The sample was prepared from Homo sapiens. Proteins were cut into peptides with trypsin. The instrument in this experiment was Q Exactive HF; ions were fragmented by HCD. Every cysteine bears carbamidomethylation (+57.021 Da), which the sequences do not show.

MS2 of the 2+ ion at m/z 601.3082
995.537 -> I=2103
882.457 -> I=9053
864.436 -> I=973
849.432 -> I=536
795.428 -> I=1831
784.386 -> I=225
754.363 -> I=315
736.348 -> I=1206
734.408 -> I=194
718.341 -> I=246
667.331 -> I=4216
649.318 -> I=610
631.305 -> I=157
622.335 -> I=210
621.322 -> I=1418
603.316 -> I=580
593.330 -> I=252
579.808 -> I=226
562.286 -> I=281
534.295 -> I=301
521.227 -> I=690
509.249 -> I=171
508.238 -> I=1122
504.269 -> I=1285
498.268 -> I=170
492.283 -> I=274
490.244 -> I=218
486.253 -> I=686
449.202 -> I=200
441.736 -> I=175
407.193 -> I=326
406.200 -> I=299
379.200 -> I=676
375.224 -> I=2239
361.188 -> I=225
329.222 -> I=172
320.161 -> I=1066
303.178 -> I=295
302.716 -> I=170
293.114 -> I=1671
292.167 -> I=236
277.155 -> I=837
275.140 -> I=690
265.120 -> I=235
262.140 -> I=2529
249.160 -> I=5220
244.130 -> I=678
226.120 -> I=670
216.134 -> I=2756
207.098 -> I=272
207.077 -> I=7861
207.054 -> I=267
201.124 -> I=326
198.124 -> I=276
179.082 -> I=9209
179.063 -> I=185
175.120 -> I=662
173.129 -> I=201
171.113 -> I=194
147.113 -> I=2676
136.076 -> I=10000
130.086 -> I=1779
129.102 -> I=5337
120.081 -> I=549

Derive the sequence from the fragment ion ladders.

Given a precursor m/z of 601.3082 and a charge of 2+, the neutral mass equals 1200.602 Da.

y ions in order from the C-terminus, measured from water plus a proton (19.018):
y1 147.113: +128.095 = K
y2 262.140: +115.027 = D
y3 375.224: +113.084 = L/I
y4 504.269: +129.045 = E
y5 667.331: +163.062 = Y
y6 795.428: +128.097 = K
y7 882.457: +87.029 = S
y8 995.537: +113.080 = L/I
Interval from the last y ion to the full peptide (MH+): 206.07 = Y with the terminal +43.01

From a start of one proton (1.007), the b ions read from the N-terminal end:
b1 207.077: +206.070 = Y with the terminal +43.01
b2 320.161: +113.084 = L/I
b3 407.193: +87.032 = S

The matching peptide is [+43.0058]-YISKYELDK; 1200.603 Da is its calculated mass. The steps do not tell L from I, so the letters chosen there are not shown by the ladders.

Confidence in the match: fairly confident, 90%
Assigned peaks: y1 = 147.113; y2 = 262.140; y3 = 375.224; y4 = 504.269; y5 = 667.331; y6 = 795.428; y7 = 882.457; y7++ = 441.736; y8 = 995.537; y8++ = 498.268; b1 = 207.077; b2 = 320.161; b3 = 407.193; y1-H2O = 129.102; y1-NH3 = 130.086; y2-H2O = 244.130; y4-H2O = 486.253; y5-H2O = 649.318; a1 = 179.082; a2 = 292.167; a3 = 379.200; internal-IS-CO = 173.129; internal-SK-H2O = 198.124; internal-IS = 201.124; internal-SK = 216.134; internal-YE-CO = 265.120; internal-YE = 293.114; internal-YEL = 406.200; internal-ISKY = 492.283; internal-SKYE = 508.238; internal-YELD = 521.227; internal-KYEL = 534.295; immonium Y = 136.076